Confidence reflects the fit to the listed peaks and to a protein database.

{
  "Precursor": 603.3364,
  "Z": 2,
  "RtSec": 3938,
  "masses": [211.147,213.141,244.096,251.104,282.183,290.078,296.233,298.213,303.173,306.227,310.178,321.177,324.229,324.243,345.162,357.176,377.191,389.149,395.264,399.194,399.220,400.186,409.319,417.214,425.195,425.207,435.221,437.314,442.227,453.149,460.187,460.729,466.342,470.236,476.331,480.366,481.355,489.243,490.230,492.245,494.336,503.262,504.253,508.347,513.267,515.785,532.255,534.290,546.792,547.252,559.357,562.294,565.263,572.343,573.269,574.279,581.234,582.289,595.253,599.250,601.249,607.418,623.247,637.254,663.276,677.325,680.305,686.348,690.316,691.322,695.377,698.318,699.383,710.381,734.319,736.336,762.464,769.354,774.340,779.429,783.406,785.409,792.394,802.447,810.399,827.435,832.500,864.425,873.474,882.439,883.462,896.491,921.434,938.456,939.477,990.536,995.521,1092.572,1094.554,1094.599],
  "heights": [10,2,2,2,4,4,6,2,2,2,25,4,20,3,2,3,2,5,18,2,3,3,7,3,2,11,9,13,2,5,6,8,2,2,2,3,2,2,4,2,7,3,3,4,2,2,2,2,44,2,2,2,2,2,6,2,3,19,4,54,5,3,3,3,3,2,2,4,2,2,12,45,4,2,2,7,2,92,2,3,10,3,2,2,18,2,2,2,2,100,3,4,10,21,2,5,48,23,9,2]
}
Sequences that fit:
* LPLLAVC[+71.0371]DYK (confidence 99%)
Modified residues: propionamide on C7 | Elemental formula: C56H92N12O15S | Calculated monoisotopic mass: 1204.6526 Da | Precursor mass error: +4.7 ppm | Intensity explained: 66% | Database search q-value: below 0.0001 | From protein: Plectin (PLEC, Q15149) | Residues: 944-953 | Taxon: Homo sapiens | Measured neutral mass: 1204.658 Da | Order not shown by the fragments: Y9-K10
Marked peaks: 310.18 = y2+ +YK; 425.21 = y3+ +D; 599.25 = y4+ +C[+71.0371]; 698.32 = y5+ +V; 769.35 = y6+ +A; 882.44 = y7+ +L; 995.52 = y8+ +L; 1092.57 = y9+ +P; 546.79 = y9++; 211.15 = b2+ +LP; 324.23 = b3+ +L; 437.31 = b4+ +L; 508.35 = b5+ +A; 607.42 = b6+ +V; 896.49 = b8+ +C[+71.0371]D; 581.23 = y4-H2O+; 680.31 = y5-H2O+; 864.43 = y7-H2O+; 296.23 = a3+; 409.32 = a4+; 290.08 = int(C[+71.0371]D); 298.21 = int(LLA); 345.16 = int(AVC[+71.0371]); 389.15 = int(VC[+71.0371]D); 395.26 = int(PLLA); 460.19 = int(AVC[+71.0371]D); 494.34 = int(PLLAV)
Likely interfering peptide: LGVQDLFNSSK, 2+, precursor 604.32. Ions: 321.18 = y3+; 435.22 = y4+; 513.27 = b5+; 582.29 = y5+; 695.38 = y6+; 810.40 = y7+; 938.46 = y8+; 1094.55 = y10+

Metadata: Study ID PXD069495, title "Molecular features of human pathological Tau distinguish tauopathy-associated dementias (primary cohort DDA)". Species sampled: Homo sapiens. The sample: material: cerebral cortex; clinical group: Alzheimer disease; extract: sarkosyl-insoluble fraction. The protease here was trypsin. Note that the instrument was timsTOF Pro.